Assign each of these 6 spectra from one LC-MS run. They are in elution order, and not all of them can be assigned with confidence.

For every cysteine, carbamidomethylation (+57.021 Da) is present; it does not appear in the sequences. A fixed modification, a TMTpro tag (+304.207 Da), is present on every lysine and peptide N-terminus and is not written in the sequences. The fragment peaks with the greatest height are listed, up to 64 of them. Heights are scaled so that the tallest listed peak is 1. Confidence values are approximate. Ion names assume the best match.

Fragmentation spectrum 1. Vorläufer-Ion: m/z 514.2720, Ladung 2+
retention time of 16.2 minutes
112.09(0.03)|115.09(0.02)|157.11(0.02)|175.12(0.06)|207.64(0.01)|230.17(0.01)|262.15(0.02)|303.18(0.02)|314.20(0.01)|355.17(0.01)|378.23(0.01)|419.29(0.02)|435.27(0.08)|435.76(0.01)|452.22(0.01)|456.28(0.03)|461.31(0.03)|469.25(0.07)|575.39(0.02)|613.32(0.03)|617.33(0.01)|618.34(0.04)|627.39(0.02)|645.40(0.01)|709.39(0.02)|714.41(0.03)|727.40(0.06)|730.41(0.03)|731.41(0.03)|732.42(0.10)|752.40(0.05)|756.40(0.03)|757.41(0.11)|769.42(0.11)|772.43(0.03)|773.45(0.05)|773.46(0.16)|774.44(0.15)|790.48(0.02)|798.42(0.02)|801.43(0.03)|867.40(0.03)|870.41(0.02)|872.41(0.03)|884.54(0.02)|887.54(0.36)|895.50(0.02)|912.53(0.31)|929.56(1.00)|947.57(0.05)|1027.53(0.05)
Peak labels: none
Putative peptide: not identified

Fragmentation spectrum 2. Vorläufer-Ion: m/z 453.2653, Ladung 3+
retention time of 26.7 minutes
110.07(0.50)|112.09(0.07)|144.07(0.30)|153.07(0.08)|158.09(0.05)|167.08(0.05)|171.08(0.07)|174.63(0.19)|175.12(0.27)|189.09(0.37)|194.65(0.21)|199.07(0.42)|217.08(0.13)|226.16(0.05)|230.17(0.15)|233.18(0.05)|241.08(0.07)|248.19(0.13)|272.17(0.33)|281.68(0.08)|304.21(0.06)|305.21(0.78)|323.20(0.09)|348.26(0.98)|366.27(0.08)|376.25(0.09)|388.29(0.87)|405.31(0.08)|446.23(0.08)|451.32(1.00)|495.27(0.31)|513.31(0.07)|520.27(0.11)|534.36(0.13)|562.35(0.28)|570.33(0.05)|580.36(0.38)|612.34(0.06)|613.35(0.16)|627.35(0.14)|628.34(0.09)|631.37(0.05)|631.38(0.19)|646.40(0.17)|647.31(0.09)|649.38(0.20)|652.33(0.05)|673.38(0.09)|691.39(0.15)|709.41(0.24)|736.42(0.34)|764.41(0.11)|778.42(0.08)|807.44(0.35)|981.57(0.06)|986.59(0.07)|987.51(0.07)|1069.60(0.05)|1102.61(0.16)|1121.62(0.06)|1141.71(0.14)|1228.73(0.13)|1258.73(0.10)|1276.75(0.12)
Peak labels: y_1 +K at 451.32, y_1++ at 226.16, y_2 +E at 580.36, y_3 +E at 709.41, b_3 +TVG at 562.35, b_4 +S at 649.38, b_5 +E at 778.42, y_2-H2O++ at 281.68, y_3-H2O at 691.39, b_4-H2O at 631.37, a_3 at 534.36, tag ion at 305.21
Putative peptide: TVGSEEK - low

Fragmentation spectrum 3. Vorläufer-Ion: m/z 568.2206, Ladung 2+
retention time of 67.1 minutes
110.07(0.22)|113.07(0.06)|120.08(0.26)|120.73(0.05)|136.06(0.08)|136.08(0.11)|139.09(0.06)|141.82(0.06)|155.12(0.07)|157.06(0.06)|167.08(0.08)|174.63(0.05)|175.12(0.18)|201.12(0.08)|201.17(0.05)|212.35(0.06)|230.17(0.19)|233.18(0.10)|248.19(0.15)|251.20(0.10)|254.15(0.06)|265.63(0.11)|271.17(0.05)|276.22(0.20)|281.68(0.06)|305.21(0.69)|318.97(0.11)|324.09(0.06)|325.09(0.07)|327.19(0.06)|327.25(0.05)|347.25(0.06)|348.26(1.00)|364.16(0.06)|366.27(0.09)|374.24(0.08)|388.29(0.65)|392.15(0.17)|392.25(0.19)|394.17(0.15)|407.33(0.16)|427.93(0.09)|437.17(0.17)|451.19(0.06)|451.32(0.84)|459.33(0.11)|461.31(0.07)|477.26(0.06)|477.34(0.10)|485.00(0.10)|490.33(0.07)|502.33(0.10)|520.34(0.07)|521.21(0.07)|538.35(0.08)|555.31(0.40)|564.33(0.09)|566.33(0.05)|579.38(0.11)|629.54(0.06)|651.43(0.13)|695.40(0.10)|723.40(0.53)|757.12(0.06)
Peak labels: none
Putative peptide: not identified

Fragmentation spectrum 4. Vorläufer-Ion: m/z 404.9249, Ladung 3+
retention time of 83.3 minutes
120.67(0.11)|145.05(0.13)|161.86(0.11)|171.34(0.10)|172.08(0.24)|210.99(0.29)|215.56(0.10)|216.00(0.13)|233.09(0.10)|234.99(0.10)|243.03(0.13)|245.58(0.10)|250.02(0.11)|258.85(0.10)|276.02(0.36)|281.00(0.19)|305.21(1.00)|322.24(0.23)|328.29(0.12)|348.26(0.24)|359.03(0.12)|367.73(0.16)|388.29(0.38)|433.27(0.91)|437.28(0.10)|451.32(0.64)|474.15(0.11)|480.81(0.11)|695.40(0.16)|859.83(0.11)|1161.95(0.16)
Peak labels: none
Putative peptide: unknown

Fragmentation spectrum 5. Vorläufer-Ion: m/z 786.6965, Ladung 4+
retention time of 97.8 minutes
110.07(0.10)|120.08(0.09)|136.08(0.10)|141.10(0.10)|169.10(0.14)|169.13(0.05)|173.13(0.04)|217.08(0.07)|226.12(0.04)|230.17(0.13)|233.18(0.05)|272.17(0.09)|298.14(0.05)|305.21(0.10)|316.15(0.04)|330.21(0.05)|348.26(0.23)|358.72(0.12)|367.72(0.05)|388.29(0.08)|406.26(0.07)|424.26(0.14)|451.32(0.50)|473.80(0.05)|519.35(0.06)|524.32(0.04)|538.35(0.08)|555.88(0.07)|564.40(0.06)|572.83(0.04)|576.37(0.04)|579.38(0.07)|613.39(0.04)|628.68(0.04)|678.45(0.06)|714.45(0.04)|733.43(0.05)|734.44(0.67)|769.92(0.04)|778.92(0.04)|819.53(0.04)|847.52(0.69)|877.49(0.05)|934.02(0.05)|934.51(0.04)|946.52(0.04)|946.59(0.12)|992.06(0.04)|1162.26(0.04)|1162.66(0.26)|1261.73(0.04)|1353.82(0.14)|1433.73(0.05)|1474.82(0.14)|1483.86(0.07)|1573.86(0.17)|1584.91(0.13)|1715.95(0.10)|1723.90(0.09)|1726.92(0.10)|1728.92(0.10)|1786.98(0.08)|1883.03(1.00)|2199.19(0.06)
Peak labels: none
Putative peptide: no confident match

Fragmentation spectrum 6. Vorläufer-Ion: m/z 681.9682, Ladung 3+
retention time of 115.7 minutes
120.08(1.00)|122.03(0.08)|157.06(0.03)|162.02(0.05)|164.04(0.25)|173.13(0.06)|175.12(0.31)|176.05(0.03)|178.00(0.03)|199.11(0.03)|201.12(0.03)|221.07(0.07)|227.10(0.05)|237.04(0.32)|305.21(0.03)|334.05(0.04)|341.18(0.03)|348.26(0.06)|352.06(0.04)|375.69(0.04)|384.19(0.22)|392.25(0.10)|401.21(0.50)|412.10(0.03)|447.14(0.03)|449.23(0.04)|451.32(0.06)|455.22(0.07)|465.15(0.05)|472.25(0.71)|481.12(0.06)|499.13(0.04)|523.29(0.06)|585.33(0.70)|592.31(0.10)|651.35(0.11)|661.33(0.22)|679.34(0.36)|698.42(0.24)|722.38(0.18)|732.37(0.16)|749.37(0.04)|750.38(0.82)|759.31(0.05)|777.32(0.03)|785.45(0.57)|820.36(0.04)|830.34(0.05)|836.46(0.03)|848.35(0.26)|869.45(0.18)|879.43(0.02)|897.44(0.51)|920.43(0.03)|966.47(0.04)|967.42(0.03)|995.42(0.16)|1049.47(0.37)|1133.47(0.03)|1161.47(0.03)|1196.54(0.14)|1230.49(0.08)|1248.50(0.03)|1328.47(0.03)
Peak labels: none
Putative peptide: none found

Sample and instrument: Taxonomy: Rattus norvegicus. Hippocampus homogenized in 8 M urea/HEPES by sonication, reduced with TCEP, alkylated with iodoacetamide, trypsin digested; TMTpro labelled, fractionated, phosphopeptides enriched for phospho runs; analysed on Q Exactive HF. The sample: material: hippocampus; time: aged (70 weeks old at start); extract: phosphopeptide enrichment; tmt mix: ethanol gavage and water gavage rats; fraction: 5. Proteins were proteolysed with trypsin. Spectra were acquired on Q Exactive HF.